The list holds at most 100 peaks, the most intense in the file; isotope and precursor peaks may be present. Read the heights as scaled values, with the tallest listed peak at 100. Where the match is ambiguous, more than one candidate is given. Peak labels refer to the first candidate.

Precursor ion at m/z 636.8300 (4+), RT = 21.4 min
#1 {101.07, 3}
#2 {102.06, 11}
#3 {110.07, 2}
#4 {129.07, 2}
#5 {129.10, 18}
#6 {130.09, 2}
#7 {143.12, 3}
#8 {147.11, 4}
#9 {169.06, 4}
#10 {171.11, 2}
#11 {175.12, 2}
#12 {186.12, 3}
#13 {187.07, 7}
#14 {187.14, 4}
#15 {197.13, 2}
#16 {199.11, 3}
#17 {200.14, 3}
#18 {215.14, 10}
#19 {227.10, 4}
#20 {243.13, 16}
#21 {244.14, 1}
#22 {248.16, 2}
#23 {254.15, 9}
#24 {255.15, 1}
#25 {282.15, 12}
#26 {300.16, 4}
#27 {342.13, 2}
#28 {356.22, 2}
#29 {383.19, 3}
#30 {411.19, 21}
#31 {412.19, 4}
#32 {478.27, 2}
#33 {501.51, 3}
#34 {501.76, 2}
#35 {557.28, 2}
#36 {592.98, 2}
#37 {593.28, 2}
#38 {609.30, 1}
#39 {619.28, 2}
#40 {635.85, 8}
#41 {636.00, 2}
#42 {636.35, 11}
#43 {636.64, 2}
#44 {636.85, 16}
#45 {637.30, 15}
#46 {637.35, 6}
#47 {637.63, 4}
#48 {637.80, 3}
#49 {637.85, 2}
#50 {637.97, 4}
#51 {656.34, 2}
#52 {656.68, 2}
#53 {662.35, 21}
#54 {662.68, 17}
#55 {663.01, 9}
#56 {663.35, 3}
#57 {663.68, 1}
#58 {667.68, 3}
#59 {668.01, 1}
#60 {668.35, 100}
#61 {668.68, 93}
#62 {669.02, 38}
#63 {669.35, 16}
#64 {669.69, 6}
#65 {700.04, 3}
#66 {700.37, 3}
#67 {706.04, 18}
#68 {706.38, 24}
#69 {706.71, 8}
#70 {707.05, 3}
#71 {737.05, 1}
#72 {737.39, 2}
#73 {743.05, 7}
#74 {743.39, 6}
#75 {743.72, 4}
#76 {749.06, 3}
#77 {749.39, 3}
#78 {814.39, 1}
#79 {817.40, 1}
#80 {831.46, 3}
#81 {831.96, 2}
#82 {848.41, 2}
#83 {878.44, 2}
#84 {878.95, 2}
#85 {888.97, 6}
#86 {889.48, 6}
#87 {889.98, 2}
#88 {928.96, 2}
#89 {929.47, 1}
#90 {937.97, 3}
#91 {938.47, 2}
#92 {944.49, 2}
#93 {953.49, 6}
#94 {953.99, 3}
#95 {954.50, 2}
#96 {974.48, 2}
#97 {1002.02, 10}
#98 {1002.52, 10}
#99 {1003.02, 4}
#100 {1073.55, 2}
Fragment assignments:
147.11,y1
248.16,y2
831.46,y13 2+
888.97,y14 2+
592.98,y14 3+
953.49,y15 2+
1002.02,y16 2+
668.35,y16 3+
706.04,y17 3+
749.06,y18 3+
187.07,b2
300.16,b3
129.10,y1-H2O
130.09,y1-NH3
944.49,y15-H2O 2+
169.06,b2-H2O
282.15,b3-H2O
411.19,b4-H2O
102.06,a1
143.12,int(GL-CO)
171.11,int(GL)
199.11,int(PE-CO)
215.14,int(LE-CO)
227.10,int(PE)
243.13,int(LE)
342.13,int(PED)
356.22,int(LEL)
101.07,immonium Q
244.14,int(LE) M+1
412.19,b4-H2O M+1
668.68,y16 3+ M+1
669.02,y16 3+ M+2
669.35,y16 3+ M+3
706.38,y17 3+ M+1
706.71,y17 3+ M+2
707.05,y17 3+ M+3
749.39,y18 3+ M+1
831.96,y13 2+ M+1
889.48,y14 2+ M+1
889.98,y14 2+ M+2
953.99,y15 2+ M+1
954.50,y15 2+ M+2
1002.52,y16 2+ M+1
1003.02,y16 2+ M+2
Peptide: EGLELPEDEEEKKKQEEKKTK
Confidence: high, 99%
PTMs: none
Molecular formula: C108H182N28O42
Explained intensity: 68%

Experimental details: The sample was sourced from Homo sapiens. Sample conditions: strain: K562; material: cytoplasmic fraction; extract: total protein; method: nanoLC-MS/MS Q Exactive Plus, data-dependent. The proteins underwent trypsin digestion. Fragmentation was done with HCD.